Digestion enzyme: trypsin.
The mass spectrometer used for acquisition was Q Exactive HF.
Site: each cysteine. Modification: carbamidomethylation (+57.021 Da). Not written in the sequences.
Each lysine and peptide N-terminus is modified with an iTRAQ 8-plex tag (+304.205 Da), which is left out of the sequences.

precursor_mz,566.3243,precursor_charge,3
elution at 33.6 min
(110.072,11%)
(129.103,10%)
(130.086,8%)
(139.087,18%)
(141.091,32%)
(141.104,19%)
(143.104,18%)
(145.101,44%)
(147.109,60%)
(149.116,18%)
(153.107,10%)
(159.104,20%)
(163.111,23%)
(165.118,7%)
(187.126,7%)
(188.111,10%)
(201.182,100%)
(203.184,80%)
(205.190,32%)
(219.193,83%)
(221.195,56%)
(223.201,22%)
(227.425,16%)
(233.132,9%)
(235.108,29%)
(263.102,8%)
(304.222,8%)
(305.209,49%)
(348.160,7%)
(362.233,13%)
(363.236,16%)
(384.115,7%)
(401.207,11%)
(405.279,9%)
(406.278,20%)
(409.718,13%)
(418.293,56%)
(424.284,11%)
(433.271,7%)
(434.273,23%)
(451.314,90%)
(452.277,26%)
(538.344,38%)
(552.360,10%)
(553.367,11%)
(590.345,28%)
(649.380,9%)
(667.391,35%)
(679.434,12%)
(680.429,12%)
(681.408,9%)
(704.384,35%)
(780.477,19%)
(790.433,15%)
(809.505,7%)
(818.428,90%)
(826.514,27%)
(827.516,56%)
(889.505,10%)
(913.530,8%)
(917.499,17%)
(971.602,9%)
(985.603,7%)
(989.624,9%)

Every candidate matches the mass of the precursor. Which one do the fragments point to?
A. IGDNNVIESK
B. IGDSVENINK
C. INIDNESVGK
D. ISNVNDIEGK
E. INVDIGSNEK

It is A, IGDNNVIESK. Matched b and y ions per candidate: 9 for A, 3 for B, 2 for C, 2 for D and 2 for E.

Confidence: confident, 99%
Ion assignments: 451.314: y1 | 538.344: y2 | 667.391: y3 | 780.477: y4 | 418.293: b1 | 590.345: b3 | 704.384: b4 | 818.428: b5 | 917.499: b6 | 649.380: y3-H2O | 790.433: a5 | 889.505: a6 | 305.209: tag ion